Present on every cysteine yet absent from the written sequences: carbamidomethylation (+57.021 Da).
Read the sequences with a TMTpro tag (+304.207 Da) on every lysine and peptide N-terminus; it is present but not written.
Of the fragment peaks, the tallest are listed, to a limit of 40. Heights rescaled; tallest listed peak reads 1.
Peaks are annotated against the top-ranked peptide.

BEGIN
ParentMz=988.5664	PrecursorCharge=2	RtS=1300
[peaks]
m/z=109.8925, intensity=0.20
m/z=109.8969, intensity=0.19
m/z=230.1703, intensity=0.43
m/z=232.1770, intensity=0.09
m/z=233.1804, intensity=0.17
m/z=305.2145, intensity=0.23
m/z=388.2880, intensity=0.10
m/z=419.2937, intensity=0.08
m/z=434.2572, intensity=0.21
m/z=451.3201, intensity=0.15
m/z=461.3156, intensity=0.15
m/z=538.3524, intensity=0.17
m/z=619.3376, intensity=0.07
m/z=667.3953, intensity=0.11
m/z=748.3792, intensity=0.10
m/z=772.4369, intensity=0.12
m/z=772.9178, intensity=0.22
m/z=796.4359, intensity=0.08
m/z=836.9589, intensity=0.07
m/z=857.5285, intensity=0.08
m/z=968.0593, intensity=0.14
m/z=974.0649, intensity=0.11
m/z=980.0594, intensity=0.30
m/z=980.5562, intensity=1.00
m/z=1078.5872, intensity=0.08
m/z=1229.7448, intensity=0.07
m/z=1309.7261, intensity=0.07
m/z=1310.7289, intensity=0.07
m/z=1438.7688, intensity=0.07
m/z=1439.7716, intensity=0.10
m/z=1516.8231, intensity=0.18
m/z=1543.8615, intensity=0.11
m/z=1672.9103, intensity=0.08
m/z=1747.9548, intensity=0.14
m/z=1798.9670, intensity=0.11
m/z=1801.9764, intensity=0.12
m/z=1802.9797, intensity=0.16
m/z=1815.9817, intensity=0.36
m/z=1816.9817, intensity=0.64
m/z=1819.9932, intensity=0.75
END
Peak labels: y1 +K = 451.3201 | y2 +S = 538.3524 | y3 +E = 667.3953 | y4 +E = 796.4359 | b1 +E = 434.2572 | b3 +GQ = 619.3376 | b4 +E = 748.3792 | b6 +KE = 1309.7261 | b7 +E = 1438.7688 | cleaved tag = 305.2145 | b6 M+1 = 1310.7289 | b7 M+1 = 1439.7716
Peptide: EGQEKEESK (fairly confident, 90%)
PTMs: only the fixed ones
Mass error: +7.0 ppm
Bond coverage: 7 of 8
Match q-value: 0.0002
Source protein: 26S proteasome non-ATPase regulatory subunit 7 (PSMD7, P51665)
Order not fixed by the main ion series: G2-Q3

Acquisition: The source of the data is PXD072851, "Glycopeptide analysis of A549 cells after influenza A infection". Conditions of this sample: organism: Homo sapiens; influenza A virus; strain: A549; material: cells; fraction: F14. The digestion used trypsin. The technique used to fragment the peptides was HCD.